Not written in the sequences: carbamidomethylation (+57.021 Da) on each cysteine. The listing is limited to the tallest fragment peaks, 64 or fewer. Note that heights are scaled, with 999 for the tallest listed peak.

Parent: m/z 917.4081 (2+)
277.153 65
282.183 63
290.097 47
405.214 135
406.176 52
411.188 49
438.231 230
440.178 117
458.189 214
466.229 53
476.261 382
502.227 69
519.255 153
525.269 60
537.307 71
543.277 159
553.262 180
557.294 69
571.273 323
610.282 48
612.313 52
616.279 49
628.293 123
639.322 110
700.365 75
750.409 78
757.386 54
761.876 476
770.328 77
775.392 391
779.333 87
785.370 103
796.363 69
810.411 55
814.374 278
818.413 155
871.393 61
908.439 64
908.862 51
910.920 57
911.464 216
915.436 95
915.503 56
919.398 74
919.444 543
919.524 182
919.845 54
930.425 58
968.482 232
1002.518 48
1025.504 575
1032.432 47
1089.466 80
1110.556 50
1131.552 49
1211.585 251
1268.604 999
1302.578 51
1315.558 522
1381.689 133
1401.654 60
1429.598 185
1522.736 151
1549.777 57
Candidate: LYQNPEGDDYYPFGR
ID confidence: 99%
Other possibilities: n/a
Molecular formula: C84H112N20O27
Monoisotopic mass: 1832.8006 Da
Precursor mass error: +0.6 ppm
Intensity explained: 21%
Precursor neutral mass: 1832.802 Da
Order not fixed by the main ion series: L1-Y2, P5-E6, G7-D9, P12-R15
Annotated peaks:
  277.153 b2
  405.214 b3
  476.261 y4
  502.227 b4-NH3
  519.255 b4
  639.322 y5
  770.328 y13-H2O²⁺
  779.333 y13²⁺
  785.370 y6-NH3
  1032.432 b9
  1089.466 y9
  1315.558 y11
  1429.598 y12

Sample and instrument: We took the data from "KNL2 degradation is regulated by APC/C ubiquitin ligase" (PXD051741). The biological source of the sample is Arabidopsis thaliana. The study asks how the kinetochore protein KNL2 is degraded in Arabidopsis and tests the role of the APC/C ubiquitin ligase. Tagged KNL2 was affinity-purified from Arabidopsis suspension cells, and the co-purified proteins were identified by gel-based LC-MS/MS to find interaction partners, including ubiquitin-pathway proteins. Digestion of the proteins employed trypsin. Note that the instrument was maXis.